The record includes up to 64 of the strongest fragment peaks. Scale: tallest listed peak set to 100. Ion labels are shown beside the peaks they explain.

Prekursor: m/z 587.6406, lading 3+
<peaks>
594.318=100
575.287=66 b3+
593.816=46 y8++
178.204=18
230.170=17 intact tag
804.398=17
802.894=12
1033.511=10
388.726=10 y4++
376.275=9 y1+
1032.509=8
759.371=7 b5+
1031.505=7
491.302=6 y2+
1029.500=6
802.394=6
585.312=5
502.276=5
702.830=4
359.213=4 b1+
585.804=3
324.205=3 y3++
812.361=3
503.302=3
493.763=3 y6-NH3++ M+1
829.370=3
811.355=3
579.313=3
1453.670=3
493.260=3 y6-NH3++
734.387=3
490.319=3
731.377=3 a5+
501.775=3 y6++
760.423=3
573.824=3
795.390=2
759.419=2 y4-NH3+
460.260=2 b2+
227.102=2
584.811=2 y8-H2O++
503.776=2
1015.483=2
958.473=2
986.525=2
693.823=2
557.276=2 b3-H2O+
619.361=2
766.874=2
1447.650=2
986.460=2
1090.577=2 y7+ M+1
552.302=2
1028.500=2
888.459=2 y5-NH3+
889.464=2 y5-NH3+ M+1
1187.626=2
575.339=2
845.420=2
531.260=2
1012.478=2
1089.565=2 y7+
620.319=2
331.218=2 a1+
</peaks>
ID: (tmt)-ETDPSPEERDK(tmt) (prob. 0.99)
Theoretical neutral mass: 1759.8994 Da
Cleavages seen: 9 of 10
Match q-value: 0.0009
Source protein: Band 4.1-like protein 1 (Epb41l1, Q9Z2H5)
Protein positions: 864-874
Precursor neutral mass: 1759.900 Da

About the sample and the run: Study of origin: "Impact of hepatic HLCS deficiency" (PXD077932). The sample was sourced from Mus musculus. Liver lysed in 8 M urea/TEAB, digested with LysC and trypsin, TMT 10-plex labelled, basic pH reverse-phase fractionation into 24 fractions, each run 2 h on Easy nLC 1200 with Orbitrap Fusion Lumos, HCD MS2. Recorded for this sample: run type: fraction series; material: liver; genotype: Hlcs floxed; time: 24 h fasted; tmt mix: eGFP-injected control and iCre-injected Hlcs liver knockout; fraction: 14. Peptides were produced with trypsin as the protease. MS instrument: Orbitrap Fusion Lumos | fragmentation: HCD.